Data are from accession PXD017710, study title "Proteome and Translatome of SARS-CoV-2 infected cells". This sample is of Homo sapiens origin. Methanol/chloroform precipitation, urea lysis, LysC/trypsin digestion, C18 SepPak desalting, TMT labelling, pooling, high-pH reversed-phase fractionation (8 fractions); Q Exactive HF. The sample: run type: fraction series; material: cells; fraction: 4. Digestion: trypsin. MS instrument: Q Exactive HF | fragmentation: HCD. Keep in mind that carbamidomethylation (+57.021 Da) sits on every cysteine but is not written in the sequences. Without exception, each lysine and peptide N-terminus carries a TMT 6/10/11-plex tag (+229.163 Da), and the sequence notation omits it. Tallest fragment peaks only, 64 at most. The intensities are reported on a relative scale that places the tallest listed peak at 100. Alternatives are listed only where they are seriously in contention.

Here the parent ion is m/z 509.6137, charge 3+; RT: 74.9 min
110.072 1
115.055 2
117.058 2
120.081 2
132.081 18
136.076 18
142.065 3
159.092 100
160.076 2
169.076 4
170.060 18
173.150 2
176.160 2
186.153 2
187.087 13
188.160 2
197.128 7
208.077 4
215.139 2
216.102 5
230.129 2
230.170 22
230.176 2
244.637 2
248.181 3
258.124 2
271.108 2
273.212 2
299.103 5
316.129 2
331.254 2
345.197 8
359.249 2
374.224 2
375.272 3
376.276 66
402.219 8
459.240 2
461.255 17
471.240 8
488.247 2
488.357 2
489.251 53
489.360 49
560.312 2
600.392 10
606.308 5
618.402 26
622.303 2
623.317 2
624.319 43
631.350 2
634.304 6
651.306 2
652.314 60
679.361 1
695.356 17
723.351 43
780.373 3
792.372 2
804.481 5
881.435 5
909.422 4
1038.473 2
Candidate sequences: {"DGSYAWEIK": 0.99}
Mods: only the fixed ones
Chemical formula: C65[13C]8H109N13[15N]2O20
Precursor mass error: +0.7 ppm
Bonds covered: 8 of 8
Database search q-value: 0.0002
Protein's organism: Homo sapiens
Precursor neutral mass: 1525.819 Da
Stretches of unproven order: none
Fragment matches: 136.08 (imm Y), 159.09 (imm W), 230.13 (int AW-CO), 230.17 (tag ion), 258.12 (int AW), 316.13 (int WE), 345.20 (b1), 359.25 (y1-NH3), 374.22 (a2), 376.28 (y1), 402.22 (b2), 461.26 (a3), 471.24 (b3-H2O), 489.25 (b3), 489.36 (y2), 600.39 (y3-H2O), 618.40 (y3), 624.32 (a4), 634.30 (b4-H2O), 652.31 (b4), 695.36 (a5), 723.35 (b5), 804.48 (y4), 881.44 (a6), 909.42 (b6), 1038.47 (b7)